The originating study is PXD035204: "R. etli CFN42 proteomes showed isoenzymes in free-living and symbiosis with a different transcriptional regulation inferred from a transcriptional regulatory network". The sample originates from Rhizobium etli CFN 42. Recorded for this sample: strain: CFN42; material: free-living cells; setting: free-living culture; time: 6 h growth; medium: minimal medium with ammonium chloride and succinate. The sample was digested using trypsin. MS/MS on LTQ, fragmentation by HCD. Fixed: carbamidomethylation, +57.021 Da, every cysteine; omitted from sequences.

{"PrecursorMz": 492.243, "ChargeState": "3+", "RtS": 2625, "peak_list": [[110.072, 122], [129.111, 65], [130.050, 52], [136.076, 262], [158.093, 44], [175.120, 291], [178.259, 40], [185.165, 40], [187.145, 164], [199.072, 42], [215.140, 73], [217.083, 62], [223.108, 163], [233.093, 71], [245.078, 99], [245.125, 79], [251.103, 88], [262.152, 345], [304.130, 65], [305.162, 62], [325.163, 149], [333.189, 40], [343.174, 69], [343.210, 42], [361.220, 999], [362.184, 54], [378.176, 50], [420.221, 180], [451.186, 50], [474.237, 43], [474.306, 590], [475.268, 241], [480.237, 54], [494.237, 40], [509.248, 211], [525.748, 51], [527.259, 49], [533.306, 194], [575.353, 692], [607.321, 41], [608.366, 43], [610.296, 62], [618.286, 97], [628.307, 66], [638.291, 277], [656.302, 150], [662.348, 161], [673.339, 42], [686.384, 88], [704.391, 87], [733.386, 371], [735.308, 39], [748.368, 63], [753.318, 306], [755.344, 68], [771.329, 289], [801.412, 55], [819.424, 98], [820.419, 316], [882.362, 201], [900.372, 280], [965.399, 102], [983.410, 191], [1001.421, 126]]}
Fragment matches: 175.12 -> y1, 262.15 -> y2, 361.22 -> y3, 474.31 -> y4, 575.35 -> y5, 704.39 -> y6, 819.42 -> y7, 673.34 -> y12++, 343.17 -> b3, 527.26 -> b5, 656.30 -> b6, 771.33 -> b7, 900.37 -> b8, 1001.42 -> b9, 158.09 -> y1-NH3, 245.13 -> y2-NH3, 343.21 -> y3-H2O, 686.38 -> y6-H2O, 801.41 -> y7-H2O, 325.16 -> b3-H2O, 509.25 -> b5-H2O, 638.29 -> b6-H2O, 753.32 -> b7-H2O, 882.36 -> b8-H2O, 983.41 -> b9-H2O, 628.31 -> a6, 187.15 -> internal TL-CO, 199.07 -> internal SE-H2O, 215.14 -> internal TL, 217.08 -> internal SE, 245.08 -> internal EN[Deamidated]
Putative peptide: EGRPSEN[Deamidated]ETLVSR
Reliability: firm
Molecular formula: C59H99N19O25
Share of listed intensity explained: 65%
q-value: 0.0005
From protein: Polyribonucleotide nucleotidyltransferase (pnp, Q2KE00)
Protein positions: 81-93
Taxon: Rhizobium etli
Neutral mass: 1473.707 Da
Stretches of unproven order: G2-R3, P4-S5